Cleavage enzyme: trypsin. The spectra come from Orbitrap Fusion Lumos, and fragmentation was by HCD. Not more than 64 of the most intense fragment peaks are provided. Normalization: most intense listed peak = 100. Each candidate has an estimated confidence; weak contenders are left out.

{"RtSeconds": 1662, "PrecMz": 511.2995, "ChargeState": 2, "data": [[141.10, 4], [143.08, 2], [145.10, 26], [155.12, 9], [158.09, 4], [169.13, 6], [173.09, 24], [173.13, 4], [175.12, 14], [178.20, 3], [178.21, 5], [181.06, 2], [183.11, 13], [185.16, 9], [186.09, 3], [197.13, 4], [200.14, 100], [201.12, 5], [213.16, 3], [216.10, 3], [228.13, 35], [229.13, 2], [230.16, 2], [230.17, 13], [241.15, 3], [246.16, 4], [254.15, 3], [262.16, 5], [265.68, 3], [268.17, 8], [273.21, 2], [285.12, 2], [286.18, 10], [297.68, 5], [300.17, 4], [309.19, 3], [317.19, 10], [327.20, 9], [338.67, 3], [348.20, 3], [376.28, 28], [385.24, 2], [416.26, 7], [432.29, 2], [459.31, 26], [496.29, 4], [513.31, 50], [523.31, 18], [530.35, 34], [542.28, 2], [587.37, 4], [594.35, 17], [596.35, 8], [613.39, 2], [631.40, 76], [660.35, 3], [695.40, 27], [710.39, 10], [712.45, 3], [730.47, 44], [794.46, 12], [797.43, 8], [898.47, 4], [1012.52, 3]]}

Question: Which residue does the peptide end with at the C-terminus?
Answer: Lysine, K.

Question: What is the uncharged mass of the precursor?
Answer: (m/z − 1.00728) × 2 = 1020.584 Da.

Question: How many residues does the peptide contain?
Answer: Peptide length = 7 residues.

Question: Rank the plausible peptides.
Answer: NIVTAM(ox)K(tmt)
Confidence: firm
Close rivals: none

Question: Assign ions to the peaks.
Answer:
| m/z | ion |
|---|---|
| 200.14 | a2 |
| 631.40 | y4-CH4SO |
| 730.47 | y5-CH4SO |
| 228.13 | b2 |
| 530.35 | y3-CH4SO |
| 376.28 | y1 |
| 695.40 | y4 |
| 459.31 | y2-CH4SO |
| 523.31 | y2 |
| 594.35 | y3 |
| 230.17 | tag ion |
| 794.46 | y5 |
| 327.20 | b3 |
| 309.19 | b3-H2O |
| 348.20 | y4^2 |
| 385.24 | internal IVTA |

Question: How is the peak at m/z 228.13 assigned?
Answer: m/z 228.13 is assigned as b2, that is, the first 2 residues (NI), charge 1+.